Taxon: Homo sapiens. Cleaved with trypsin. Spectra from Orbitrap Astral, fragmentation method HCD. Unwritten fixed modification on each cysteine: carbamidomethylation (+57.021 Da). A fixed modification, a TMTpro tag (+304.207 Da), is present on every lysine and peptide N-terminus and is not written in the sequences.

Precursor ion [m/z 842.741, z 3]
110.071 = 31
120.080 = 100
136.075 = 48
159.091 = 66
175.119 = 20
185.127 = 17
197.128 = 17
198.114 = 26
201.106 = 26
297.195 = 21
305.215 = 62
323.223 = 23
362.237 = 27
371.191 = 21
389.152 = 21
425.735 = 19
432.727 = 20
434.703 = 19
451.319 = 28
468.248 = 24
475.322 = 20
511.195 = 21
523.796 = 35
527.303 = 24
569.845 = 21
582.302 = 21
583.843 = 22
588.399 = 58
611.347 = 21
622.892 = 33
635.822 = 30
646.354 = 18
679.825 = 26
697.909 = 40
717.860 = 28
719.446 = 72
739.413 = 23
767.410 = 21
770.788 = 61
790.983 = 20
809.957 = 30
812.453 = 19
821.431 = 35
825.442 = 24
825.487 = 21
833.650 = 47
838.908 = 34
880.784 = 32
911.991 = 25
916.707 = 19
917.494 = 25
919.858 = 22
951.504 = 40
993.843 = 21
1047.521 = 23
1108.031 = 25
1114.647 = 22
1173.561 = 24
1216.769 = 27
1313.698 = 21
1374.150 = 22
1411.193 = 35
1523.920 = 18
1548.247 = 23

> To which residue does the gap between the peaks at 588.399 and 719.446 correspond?
The difference is 131.047, which corresponds to methionine (M), residue mass 131.040.

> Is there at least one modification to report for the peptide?
No, none.

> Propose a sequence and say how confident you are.
GLIMYSWDCPMEQCK
Estimated confidence: 0.99

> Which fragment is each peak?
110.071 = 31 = unknown
120.080 = 100 = unknown
136.075 = 48 = immonium Y
159.091 = 66 = immonium W
175.119 = 20 = unknown
185.127 = 17 = unknown
197.128 = 17 = unknown
198.114 = 26 = unknown
201.106 = 26 = unknown
297.195 = 21 = unknown
305.215 = 62 = intact tag
323.223 = 23 = unknown
362.237 = 27 = b1
371.191 = 21 = unknown
389.152 = 21 = unknown
425.735 = 19 = unknown
432.727 = 20 = unknown
434.703 = 19 = unknown
451.319 = 28 = y1
468.248 = 24 = unknown
475.322 = 20 = b2
511.195 = 21 = unknown
523.796 = 35 = unknown
527.303 = 24 = unknown
569.845 = 21 = unknown
582.302 = 21 = unknown
583.843 = 22 = unknown
588.399 = 58 = b3
611.347 = 21 = y2
622.892 = 33 = unknown
635.822 = 30 = unknown
646.354 = 18 = unknown
679.825 = 26 = unknown
697.909 = 40 = unknown
717.860 = 28 = unknown
719.446 = 72 = b4
739.413 = 23 = y3
767.410 = 21 = unknown
770.788 = 61 = unknown
790.983 = 20 = unknown
809.957 = 30 = unknown
812.453 = 19 = unknown
821.431 = 35 = unknown
825.442 = 24 = unknown
825.487 = 21 = unknown
833.650 = 47 = unknown
838.908 = 34 = unknown
880.784 = 32 = unknown
911.991 = 25 = unknown
916.707 = 19 = unknown
917.494 = 25 = unknown
919.858 = 22 = unknown
951.504 = 40 = unknown
993.843 = 21 = unknown
1047.521 = 23 = unknown
1108.031 = 25 = unknown
1114.647 = 22 = unknown
1173.561 = 24 = unknown
1216.769 = 27 = unknown
1313.698 = 21 = unknown
1374.150 = 22 = unknown
1411.193 = 35 = unknown
1523.920 = 18 = unknown
1548.247 = 23 = unknown

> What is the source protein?
Lymphocyte function-associated antigen 3 (CD58, P19256), residues 153 to 167.

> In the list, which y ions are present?
y1, y2 and y3.

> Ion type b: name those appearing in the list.
b1, b2, b3 and b4.

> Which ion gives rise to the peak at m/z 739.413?
The annotation at m/z 739.413 is y3, which stands for the last 3 residues (QCK), charge 1+.